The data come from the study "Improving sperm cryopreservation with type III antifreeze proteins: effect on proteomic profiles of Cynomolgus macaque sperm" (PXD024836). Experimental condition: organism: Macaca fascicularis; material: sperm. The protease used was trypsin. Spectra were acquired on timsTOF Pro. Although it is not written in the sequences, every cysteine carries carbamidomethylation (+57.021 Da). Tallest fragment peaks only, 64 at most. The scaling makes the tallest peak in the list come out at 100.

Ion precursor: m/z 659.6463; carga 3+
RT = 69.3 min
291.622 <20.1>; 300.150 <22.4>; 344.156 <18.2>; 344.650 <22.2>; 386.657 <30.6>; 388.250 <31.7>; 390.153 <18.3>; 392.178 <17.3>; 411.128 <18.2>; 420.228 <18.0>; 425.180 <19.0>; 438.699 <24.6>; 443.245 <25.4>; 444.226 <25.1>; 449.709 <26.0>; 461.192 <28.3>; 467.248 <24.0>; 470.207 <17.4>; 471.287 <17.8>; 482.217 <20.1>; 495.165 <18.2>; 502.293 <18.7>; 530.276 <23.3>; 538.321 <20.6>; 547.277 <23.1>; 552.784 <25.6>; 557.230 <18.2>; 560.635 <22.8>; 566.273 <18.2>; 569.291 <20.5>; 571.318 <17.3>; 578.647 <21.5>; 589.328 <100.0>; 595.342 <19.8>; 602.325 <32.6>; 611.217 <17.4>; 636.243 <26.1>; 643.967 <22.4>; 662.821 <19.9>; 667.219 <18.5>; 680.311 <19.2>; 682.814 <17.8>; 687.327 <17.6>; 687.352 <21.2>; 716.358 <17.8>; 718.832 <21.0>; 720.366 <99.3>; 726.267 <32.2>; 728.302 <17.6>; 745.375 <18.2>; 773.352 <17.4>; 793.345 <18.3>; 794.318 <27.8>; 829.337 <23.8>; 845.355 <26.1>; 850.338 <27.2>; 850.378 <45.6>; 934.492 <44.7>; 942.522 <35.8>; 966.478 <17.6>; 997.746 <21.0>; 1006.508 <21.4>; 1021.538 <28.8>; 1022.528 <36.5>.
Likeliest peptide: LDAFYSCVSTLMSNQLK - 90%
Mods: only the fixed ones; Chemical formula: C86H137N21O28S2; Error: -10.7 ppm; Share of listed intensity explained: 23%; Bond coverage: 7 of 16; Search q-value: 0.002; Precursor neutral mass: 1975.917 Da
Fragment ions: 388.250 y_3 | 502.293 y_4 | 589.328 y_5 | 720.366 y_6 | 934.492 y_8 | 1021.538 y_9 | 300.150 b_3 | 571.318 y_5-H2O | 411.128 int(YSC)